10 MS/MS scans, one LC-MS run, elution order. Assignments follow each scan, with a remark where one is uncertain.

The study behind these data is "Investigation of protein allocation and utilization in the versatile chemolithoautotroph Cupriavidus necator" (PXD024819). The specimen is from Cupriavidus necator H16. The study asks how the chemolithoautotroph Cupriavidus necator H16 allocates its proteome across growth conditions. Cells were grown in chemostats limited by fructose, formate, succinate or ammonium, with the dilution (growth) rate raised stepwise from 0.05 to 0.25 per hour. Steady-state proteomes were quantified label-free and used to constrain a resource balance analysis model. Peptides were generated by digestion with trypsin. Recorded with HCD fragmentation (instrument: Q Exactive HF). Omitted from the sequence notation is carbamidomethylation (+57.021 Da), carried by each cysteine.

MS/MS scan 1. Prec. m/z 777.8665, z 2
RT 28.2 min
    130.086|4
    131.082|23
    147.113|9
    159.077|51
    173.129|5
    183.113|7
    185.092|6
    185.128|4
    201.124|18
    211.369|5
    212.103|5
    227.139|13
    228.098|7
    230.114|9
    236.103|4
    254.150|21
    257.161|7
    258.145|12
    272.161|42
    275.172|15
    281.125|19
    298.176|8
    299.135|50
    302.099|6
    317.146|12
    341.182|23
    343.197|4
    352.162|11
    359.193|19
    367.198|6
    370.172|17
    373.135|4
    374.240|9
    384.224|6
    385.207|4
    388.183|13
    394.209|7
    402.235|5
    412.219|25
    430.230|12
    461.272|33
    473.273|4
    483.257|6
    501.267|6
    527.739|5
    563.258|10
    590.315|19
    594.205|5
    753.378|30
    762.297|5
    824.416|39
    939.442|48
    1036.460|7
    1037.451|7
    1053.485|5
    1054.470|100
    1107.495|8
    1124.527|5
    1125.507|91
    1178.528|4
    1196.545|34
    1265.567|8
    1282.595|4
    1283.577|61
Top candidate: SAISAAN(deam)N(deam)AYESVQK
Assignment confidence: high, 99%
Precursor error: -1.6 ppm; Intensity explained: 80%; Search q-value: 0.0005; Measured neutral mass: 1553.718 Da
Annotated peaks:
* 147.113 = y1
* 275.172 = y2
* 374.240 = y3
* 461.272 = y4
* 590.315 = y5
* 753.378 = y6
* 824.416 = y7
* 939.442 = y8
* 1054.470 = y9
* 527.739 = y9++
* 1125.507 = y10
* 563.258 = y10++
* 1196.545 = y11
* 1283.577 = y12
* 159.077 = b2
* 272.161 = b3
* 359.193 = b4
* 430.230 = b5
* 501.267 = b6
* 130.086 = y1-NH3
* 257.161 = y2-H2O
* 258.145 = y2-NH3
* 1036.460 = y9-H2O
* 1037.451 = y9-NH3
* 1107.495 = y10-H2O
* 1178.528 = y11-H2O
* 1265.567 = y12-H2O
* 254.150 = b3-H2O
* 341.182 = b4-H2O
* 412.219 = b5-H2O
* 483.257 = b6-H2O
* 131.082 = a2
* 402.235 = a5
* 473.273 = a6
* 173.129 = internal-IS-CO
* 183.113 = internal-IS-H2O
* 185.128 = internal-AI
* 201.124 = internal-IS
* 212.103 = internal-SAA-H2O
* 230.114 = internal-SAA
* 302.099 = internal-AN(deam)N(deam)
* 343.197 = internal-AISA
* 373.135 = internal-AAN(deam)N(deam)

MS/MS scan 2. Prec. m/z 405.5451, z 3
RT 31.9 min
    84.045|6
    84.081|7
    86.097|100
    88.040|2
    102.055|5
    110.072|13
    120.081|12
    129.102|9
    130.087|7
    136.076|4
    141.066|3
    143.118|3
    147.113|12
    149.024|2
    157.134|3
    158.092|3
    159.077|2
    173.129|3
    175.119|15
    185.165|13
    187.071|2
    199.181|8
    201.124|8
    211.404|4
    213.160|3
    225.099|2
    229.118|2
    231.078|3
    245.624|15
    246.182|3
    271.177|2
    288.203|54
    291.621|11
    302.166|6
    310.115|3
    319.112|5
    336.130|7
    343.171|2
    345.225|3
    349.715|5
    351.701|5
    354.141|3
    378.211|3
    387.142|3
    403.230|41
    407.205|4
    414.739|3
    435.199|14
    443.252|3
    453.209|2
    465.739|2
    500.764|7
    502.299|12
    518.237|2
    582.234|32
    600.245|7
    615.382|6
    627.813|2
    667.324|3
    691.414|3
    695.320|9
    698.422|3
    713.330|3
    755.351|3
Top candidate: ESHVM(ox)LVDLR
Assignment confidence: high, 99%
Precursor error: +0.8 ppm; Intensity explained: 69%; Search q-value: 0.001; Measured neutral mass: 1213.613 Da
Annotated peaks:
* 175.119 = y1
* 288.203 = y2
* 403.230 = y3
* 502.299 = y4
* 615.382 = y5
* 354.141 = b3
* 453.209 = b4
* 600.245 = b5
* 713.330 = b6
* 158.092 = y1-NH3
* 271.177 = y2-NH3
* 698.422 = y6-CH4SO
* 336.130 = b3-H2O
* 435.199 = b4-H2O
* 582.234 = b5-H2O
* 291.621 = b5-H2O++
* 695.320 = b6-H2O
* 102.055 = a1
* 185.165 = internal-LV-CO
* 201.124 = internal-DL-CO
* 213.160 = internal-LV
* 225.099 = internal-SH
* 229.118 = internal-DL
* 84.045 = imm(E-H2O)
* 86.097 = imm(L/I)
* 88.040 = imm(D)
* 110.072 = imm(H)

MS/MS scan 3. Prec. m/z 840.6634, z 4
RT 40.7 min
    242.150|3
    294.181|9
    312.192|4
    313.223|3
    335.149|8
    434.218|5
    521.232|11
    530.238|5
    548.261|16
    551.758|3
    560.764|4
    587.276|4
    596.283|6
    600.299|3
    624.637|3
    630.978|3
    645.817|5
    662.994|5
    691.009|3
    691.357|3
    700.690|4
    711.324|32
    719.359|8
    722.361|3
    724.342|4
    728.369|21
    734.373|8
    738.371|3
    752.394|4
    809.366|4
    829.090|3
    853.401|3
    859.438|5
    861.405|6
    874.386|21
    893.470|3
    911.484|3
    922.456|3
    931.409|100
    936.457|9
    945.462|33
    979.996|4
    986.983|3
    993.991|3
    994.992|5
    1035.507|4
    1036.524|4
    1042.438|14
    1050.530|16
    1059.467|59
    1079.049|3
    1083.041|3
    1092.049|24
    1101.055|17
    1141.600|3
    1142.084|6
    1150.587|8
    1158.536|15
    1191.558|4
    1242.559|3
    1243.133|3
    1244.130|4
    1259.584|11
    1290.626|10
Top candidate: LAGVDHMHTGTAVGKLEGDPLTVQGYYNVCR picked at isotope +1
Assignment confidence: high, 99%
Intensity explained: 81%; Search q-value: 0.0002; Measured neutral mass: 3358.624 Da (M+1 peak)
Annotated peaks:
* 335.149 = y2
* 434.218 = y3
* 548.261 = y4
* 711.324 = y5
* 874.386 = y6
* 931.409 = y7
* 1059.467 = y8
* 530.238 = y8++
* 1158.536 = y9
* 1259.584 = y10
* 242.150 = b3
* 724.342 = b7
* 861.405 = b8
* 560.764 = b11++
* 1191.558 = b12
* 596.283 = b12++
* 1290.626 = b13
* 645.817 = b13++
* 738.371 = b15++
* 859.438 = b17++
* 945.462 = b19++
* 993.991 = b20++
* 662.994 = b20+++
* 1050.530 = b21++
* 700.690 = b21+++
* 1101.055 = b22++
* 734.373 = b22+++
* 1150.587 = b23++
* 1243.133 = b25++
* 829.090 = b25+++
* 1042.438 = y8-NH3
* 1242.559 = y10-NH3
* 551.758 = b11-H2O++
* 587.276 = b12-H2O++
* 936.457 = b19-H2O++
* 1092.049 = b22-H2O++
* 1142.084 = b23-NH3++
* 294.181 = internal-PLT-H2O
* 312.192 = internal-PLT

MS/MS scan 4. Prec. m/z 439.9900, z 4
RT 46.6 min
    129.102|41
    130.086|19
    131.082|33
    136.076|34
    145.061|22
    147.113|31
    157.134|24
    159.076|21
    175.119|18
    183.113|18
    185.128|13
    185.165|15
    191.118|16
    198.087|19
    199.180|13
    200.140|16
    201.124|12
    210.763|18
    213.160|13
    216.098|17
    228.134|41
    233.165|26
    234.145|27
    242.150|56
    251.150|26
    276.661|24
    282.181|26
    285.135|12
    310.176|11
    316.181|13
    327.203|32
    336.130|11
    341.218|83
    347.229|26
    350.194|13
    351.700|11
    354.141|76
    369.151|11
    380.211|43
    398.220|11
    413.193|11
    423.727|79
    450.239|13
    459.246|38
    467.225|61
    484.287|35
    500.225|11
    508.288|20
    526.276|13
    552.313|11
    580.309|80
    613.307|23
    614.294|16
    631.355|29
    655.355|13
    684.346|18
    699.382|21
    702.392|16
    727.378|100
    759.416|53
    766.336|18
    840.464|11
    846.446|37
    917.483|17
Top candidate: TDHILFIASGAFHLSK
Assignment confidence: high, 99%
Precursor error: +0.1 ppm; Intensity explained: 66%; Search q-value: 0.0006; Measured neutral mass: 1755.931 Da
Annotated peaks:
* 147.113 = y1
* 234.145 = y2
* 347.229 = y3
* 484.287 = y4
* 631.355 = y5
* 316.181 = y5++
* 702.392 = y6
* 351.700 = y6++
* 759.416 = y7
* 380.211 = y7++
* 846.446 = y8
* 423.727 = y8++
* 917.483 = y9
* 459.246 = y9++
* 354.141 = b3
* 467.225 = b4
* 580.309 = b5
* 727.378 = b6
* 840.464 = b7
* 129.102 = y1-H2O
* 130.086 = y1-NH3
* 450.239 = y9-H2O++
* 336.130 = b3-H2O
* 552.313 = a5
* 699.382 = a6
* 131.082 = internal-AS-CO
* 145.061 = internal-SG
* 157.134 = internal-IA-CO
* 159.076 = internal-AS
* 183.113 = internal-LS-H2O
* 185.128 = internal-IA
* 198.087 = internal-ASG-H2O
* 201.124 = internal-LS
* 216.098 = internal-ASG
* 251.150 = internal-HI
* 285.135 = internal-FH
* 398.220 = internal-FHL
* 413.193 = internal-GAFH

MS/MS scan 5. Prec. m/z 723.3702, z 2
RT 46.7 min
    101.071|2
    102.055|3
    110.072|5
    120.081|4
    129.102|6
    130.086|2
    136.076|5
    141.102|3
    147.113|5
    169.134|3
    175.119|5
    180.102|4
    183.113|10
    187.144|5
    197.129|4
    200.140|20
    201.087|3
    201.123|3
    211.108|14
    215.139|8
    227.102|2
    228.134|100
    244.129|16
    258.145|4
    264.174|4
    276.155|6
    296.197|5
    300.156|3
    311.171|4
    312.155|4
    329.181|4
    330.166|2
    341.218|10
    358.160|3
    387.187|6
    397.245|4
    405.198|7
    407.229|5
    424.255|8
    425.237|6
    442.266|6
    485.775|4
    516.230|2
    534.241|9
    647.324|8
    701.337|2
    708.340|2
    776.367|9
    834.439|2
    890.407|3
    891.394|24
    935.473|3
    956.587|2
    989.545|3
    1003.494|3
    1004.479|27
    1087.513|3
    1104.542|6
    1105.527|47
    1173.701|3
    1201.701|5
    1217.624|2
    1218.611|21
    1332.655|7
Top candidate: INITLN(deam)ELEEEK
Assignment confidence: high, 99%
Precursor error: -2.7 ppm; Intensity explained: 75%; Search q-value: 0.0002; Measured neutral mass: 1444.726 Da
Annotated peaks:
* 147.113 = y1
* 276.155 = y2
* 405.198 = y3
* 534.241 = y4
* 647.324 = y5
* 776.367 = y6
* 891.394 = y7
* 1004.479 = y8
* 1105.527 = y9
* 1218.611 = y10
* 1332.655 = y11
* 228.134 = b2
* 341.218 = b3
* 442.266 = b4
* 129.102 = y1-H2O
* 130.086 = y1-NH3
* 258.145 = y2-H2O
* 387.187 = y3-H2O
* 516.230 = y4-H2O
* 1087.513 = y9-H2O
* 211.108 = b2-NH3
* 424.255 = b4-H2O
* 425.237 = b4-NH3
* 200.140 = a2
* 187.144 = internal-IT-CO
* 197.129 = internal-IT-H2O
* 215.139 = internal-IT
* 311.171 = internal-NIT-H2O
* 312.155 = internal-TLN(deam)-H2O
* 329.181 = internal-NIT
* 330.166 = internal-TLN(deam)
* 358.160 = internal-LN(deam)E
* 102.055 = imm(E)

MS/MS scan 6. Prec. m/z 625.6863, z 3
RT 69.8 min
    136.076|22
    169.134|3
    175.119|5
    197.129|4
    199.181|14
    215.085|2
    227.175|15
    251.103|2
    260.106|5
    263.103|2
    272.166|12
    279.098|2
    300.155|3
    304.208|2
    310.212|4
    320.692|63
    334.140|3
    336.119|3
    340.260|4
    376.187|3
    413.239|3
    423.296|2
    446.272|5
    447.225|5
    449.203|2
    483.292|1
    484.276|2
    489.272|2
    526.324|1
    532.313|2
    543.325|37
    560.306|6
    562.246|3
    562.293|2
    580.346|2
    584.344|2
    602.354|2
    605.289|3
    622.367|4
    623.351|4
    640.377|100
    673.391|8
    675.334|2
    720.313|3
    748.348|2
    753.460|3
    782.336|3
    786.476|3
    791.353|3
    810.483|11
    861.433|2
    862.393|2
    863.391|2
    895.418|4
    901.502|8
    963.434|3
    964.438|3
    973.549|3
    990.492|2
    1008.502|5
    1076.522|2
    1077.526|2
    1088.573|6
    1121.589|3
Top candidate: LLIFDAIDYGLPPGTLR picked at isotope +1
Assignment confidence: high, 99%
Intensity explained: 81%; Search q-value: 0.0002; Measured neutral mass: 1874.037 Da (M+1 peak)
Annotated peaks:
* 175.119 = y1
* 446.272 = y4
* 543.325 = y5
* 272.166 = y5++
* 640.377 = y6
* 320.692 = y6++
* 753.460 = y7
* 810.483 = y8
* 973.549 = y9
* 1088.573 = y10
* 227.175 = b2
* 340.260 = b3
* 602.354 = b5
* 673.391 = b6
* 786.476 = b7
* 901.502 = b8
* 1121.589 = b10
* 622.367 = y6-H2O
* 623.351 = y6-NH3
* 584.344 = b5-H2O
* 199.181 = a2
* 251.103 = internal-DY-CO
* 263.103 = internal-FD
* 279.098 = internal-DY
* 300.155 = internal-DAI
* 334.140 = internal-FDA
* 336.119 = internal-DYG
* 376.187 = internal-IFD
* 447.225 = internal-IFDA
* 449.203 = internal-IDYG
* 489.272 = internal-LIFD
* 136.076 = imm(Y)

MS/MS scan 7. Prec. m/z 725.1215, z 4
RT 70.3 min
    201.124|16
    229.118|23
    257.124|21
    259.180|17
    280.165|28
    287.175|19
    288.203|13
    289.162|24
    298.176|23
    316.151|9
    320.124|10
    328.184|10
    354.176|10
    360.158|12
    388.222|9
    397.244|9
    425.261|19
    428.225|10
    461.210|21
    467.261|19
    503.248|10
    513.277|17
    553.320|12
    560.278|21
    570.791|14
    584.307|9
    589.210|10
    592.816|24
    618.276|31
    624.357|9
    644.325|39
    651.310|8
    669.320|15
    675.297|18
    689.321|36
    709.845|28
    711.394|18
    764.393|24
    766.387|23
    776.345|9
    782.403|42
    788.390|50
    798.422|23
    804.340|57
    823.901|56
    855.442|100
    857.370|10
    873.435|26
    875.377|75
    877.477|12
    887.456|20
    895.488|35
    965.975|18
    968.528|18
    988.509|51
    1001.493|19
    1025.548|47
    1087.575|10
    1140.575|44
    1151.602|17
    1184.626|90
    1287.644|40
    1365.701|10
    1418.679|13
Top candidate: GAGPALSDLIAGQVDLMFDGLGSSAQHIR picked at isotope +1
Assignment confidence: high, 99%
Intensity explained: 57%; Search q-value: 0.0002; Measured neutral mass: 2896.457 Da (M+1 peak)
Annotated peaks:
* 288.203 = y2
* 425.261 = y3
* 553.320 = y4
* 624.357 = y5
* 711.394 = y6
* 798.422 = y7
* 855.442 = y8
* 428.225 = y8++
* 968.528 = y9
* 1025.548 = y10
* 513.277 = y10++
* 1140.575 = y11
* 570.791 = y11++
* 1287.644 = y12
* 644.325 = y12++
* 1418.679 = y13
* 709.845 = y13++
* 766.387 = y14++
* 823.901 = y15++
* 873.435 = y16++
* 965.975 = y18++
* 1001.493 = y19++
* 354.176 = b5
* 467.261 = b6
* 669.320 = b8
* 782.403 = b9
* 895.488 = b10
* 1151.602 = b13
* 1365.701 = b15
* 651.310 = b8-H2O
* 764.393 = b9-H2O
* 877.477 = b10-H2O
* 201.124 = internal-LS
* 229.118 = internal-DL
* 257.124 = internal-AGQ
* 316.151 = internal-LSD
* 320.124 = internal-FDG
* 328.184 = internal-VDL
* 360.158 = internal-DLM

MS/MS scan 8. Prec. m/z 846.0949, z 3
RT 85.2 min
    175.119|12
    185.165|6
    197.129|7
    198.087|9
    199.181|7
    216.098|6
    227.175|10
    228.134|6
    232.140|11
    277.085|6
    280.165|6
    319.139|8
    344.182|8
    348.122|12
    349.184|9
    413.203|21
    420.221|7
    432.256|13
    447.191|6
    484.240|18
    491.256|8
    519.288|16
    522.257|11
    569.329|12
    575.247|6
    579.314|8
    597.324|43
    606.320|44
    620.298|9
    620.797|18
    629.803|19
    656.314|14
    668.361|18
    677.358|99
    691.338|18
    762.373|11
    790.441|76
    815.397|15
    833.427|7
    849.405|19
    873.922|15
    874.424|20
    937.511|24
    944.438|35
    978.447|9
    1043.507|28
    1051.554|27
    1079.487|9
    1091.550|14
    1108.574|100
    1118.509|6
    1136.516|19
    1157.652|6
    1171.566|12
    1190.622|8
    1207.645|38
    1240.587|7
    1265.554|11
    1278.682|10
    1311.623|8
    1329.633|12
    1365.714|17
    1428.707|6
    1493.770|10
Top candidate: PSLDALAM(ox)EVQSAVGNFIASSSLGR
Assignment confidence: high, 99%
Precursor error: -0.4 ppm; Intensity explained: 74%; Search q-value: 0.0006; Measured neutral mass: 2535.263 Da
Annotated peaks:
* 175.119 = y1
* 232.140 = y2
* 432.256 = y4
* 519.288 = y5
* 606.320 = y6
* 677.358 = y7
* 790.441 = y8
* 937.511 = y9
* 1051.554 = y10
* 1108.574 = y11
* 1207.645 = y12
* 1278.682 = y13
* 1365.714 = y14
* 1493.770 = y15
* 413.203 = b4
* 484.240 = b5
* 597.324 = b6
* 668.361 = b7
* 815.397 = b8
* 944.438 = b9
* 1043.507 = b10
* 1171.566 = b11
* 1329.633 = b13
* 1428.707 = b14
* 1091.550 = y11-NH3
* 1190.622 = y12-NH3
* 280.165 = b3-H2O
* 579.314 = b6-H2O
* 1240.587 = b12-H2O
* 1311.623 = b13-H2O
* 569.329 = a6
* 198.087 = internal-QS-H2O
* 216.098 = internal-QS
* 228.134 = internal-VQ
* 277.085 = internal-M(ox)E
* 319.139 = internal-GNF
* 348.122 = internal-AM(ox)E
* 447.191 = internal-AM(ox)EV

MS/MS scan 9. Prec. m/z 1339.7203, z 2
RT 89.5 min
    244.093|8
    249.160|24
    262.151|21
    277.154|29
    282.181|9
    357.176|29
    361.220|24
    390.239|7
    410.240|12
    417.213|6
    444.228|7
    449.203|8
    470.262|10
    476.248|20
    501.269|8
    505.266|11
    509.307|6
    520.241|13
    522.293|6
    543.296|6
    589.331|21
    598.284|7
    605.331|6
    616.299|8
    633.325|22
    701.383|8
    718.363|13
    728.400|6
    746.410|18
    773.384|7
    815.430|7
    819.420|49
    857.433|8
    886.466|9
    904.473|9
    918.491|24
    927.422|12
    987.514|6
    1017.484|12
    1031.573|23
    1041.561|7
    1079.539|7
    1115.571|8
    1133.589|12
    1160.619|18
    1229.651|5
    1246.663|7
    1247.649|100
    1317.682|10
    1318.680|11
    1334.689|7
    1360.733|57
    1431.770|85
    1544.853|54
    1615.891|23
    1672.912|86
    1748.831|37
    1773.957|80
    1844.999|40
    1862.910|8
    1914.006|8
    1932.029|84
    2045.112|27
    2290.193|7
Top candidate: YILDQLSATGALAISELVTELDVSR picked at isotope +1
Assignment confidence: high, 99%
Intensity explained: 82%; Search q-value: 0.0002; Measured neutral mass: 2677.426 Da (M+1 peak)
Annotated peaks:
* 262.151 = y2
* 361.220 = y3
* 476.248 = y4
* 589.331 = y5
* 819.420 = y7
* 918.491 = y8
* 1031.573 = y9
* 1160.619 = y10
* 1247.649 = y11
* 1360.733 = y12
* 1431.770 = y13
* 1544.853 = y14
* 1615.891 = y15
* 1672.912 = y16
* 1773.957 = y17
* 1844.999 = y18
* 1932.029 = y19
* 2045.112 = y20
* 277.154 = b2
* 390.239 = b3
* 505.266 = b4
* 633.325 = b5
* 746.410 = b6
* 904.473 = b8
* 1133.589 = b11
* 1246.663 = b12
* 1914.006 = y19-H2O
* 616.299 = b5-NH3
* 728.400 = b6-H2O
* 815.430 = b7-H2O
* 886.466 = b8-H2O
* 987.514 = b9-H2O
* 1115.571 = b11-H2O
* 1229.651 = b12-NH3
* 249.160 = a2
* 605.331 = a5
* 244.093 = internal-DQ
* 357.176 = internal-LDQ
* 470.262 = internal-ILDQ

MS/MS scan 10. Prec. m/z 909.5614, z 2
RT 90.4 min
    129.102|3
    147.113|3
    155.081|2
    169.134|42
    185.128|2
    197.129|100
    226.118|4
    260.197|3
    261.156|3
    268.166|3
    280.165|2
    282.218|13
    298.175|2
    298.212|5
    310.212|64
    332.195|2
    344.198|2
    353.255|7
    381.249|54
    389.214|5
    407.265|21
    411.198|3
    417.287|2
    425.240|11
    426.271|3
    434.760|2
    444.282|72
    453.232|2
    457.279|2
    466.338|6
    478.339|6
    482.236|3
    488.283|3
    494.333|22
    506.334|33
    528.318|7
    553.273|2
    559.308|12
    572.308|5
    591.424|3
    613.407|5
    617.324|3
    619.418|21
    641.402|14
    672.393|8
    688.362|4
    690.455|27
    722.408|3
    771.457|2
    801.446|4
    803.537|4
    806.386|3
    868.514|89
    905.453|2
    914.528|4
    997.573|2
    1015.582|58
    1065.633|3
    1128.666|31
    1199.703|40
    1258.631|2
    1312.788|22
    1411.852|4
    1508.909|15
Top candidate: (+26)-LGIPVIALFPVIDPSLK
Assignment confidence: low, 45%
Runners-up: (+26)-LGIPVLALFPVIDPSLK - low, 45%
These differ only by I and L, which have the same mass.
Measured neutral mass: 1817.108 Da
Annotated peaks for the first candidate:
* 147.113 = y1
* 260.197 = y2
* 444.282 = y4
* 559.308 = y5
* 672.393 = y6
* 771.457 = y7
* 868.514 = y8
* 434.760 = y8++
* 1015.582 = y9
* 1128.666 = y10
* 1199.703 = y11
* 1312.788 = y12
* 1411.852 = y13
* 1508.909 = y14
* 197.129 = b2
* 310.212 = b3
* 407.265 = b4
* 506.334 = b5
* 619.418 = b6
* 690.455 = b7
* 803.537 = b8
* 129.102 = y1-H2O
* 426.271 = y4-H2O
* 997.573 = y9-H2O
* 169.134 = a2
* 282.218 = a3
* 478.339 = a5
* 591.424 = a6
* 185.128 = internal-IA
* 268.166 = internal-GIP
* 280.165 = internal-PSL-H2O
* 298.175 = internal-PSL
* 298.212 = internal-IAL
* 332.195 = internal-ALF
* 344.198 = internal-FPV
* 381.249 = internal-PVIA
* 425.240 = internal-PVID
* 457.279 = internal-LFPV
* 494.333 = internal-PVIAL
* 641.402 = internal-PVIALF